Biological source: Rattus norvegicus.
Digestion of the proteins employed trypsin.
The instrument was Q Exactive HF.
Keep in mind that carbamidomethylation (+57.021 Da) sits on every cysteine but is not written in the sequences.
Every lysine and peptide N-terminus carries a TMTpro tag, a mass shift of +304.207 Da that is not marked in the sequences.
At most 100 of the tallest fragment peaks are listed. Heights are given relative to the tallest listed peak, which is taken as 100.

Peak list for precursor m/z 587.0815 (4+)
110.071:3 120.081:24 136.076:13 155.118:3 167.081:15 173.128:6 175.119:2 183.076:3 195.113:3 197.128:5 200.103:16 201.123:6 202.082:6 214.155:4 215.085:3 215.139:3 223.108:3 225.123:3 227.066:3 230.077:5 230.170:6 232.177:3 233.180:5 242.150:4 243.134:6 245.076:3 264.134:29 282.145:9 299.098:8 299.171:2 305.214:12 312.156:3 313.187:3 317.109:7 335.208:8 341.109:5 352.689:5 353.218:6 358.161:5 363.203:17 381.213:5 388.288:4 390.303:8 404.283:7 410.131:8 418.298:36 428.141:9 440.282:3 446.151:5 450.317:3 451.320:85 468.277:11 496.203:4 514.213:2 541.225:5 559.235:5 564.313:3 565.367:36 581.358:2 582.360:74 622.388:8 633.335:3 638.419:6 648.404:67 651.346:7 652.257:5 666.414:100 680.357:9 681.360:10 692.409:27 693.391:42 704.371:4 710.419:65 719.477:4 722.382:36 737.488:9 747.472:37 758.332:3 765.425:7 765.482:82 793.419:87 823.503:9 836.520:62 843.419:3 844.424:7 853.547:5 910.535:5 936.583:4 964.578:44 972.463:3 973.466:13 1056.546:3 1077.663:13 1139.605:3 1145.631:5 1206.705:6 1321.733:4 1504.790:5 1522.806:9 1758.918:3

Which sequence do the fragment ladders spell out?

The 4+ precursor ion, m/z 587.0815, has neutral mass 2344.297 Da.

The y series is read from the C-terminus and starts from water plus a proton (19.018):
y1 451.320: +432.302 = K(+304.21)
y2 582.360: +131.040 = M
y3 710.419: +128.059 = Q
y4 823.503: +113.084 = L/I
y5 910.535: +87.032 = S
y7 1139.605: +229.070 = a gap that could be D + N
The whole peptide (MH+) lies 1205.70 above the last y ion, matching a gap that this step does not resolve

b ions, from the N-terminus, starting at a proton (1.007):
b1 418.298: +417.291 = L/I with the terminal +304.21
b2 565.367: +147.069 = F
b3 666.414: +101.047 = T
b4 765.482: +99.068 = V
b5 836.520: +71.038 = A
b6 964.578: +128.058 = Q
b7 1077.663: +113.085 = L/I
b8 1206.705: +129.042 = E
b9 1321.733: +115.028 = D
b11 1522.806: +201.073 = a gap that could be N + S

Joining the ladders at b 1321.733 and y 910.535: 114.04 = N

With a calculated mass of 2344.296 Da, IFTVAQLEDNSIQMK is the matched peptide. The steps do not tell L from I, so the letters chosen there are not shown by the ladders.

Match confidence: 0.99
Annotation:
120.081 imm(F)
173.128 int. TV-CO
200.103 int. AQ
201.123 int. TV
202.082 int. NS
214.155 int. QL-CO
215.139 int. LE-CO
225.123 int. LE-H2O
227.066 int. ED-H2O
230.077 int. DN
242.150 int. QL
243.134 int. LE
245.076 int. ED
299.098 int. DNS-H2O
299.171 int. VAQ
305.214 tag ion
313.187 int. AQL
317.109 int. DNS
358.161 int. LED
390.303 a_1
418.298 b_1
446.151 int. EDNS
451.320 y_1
565.367 b_2
582.360 y_2
638.419 a_3
648.404 b_3-H2O
666.414 b_3
692.409 y_3-H2O
693.391 y_3-NH3
710.419 y_3
737.488 a_4
747.472 b_4-H2O
765.482 b_4
823.503 y_4
836.520 b_5
910.535 y_5
936.583 a_6
964.578 b_6
1077.663 b_7
1139.605 y_7
1206.705 b_8
1321.733 b_9
1504.790 b_11-H2O
1522.806 b_11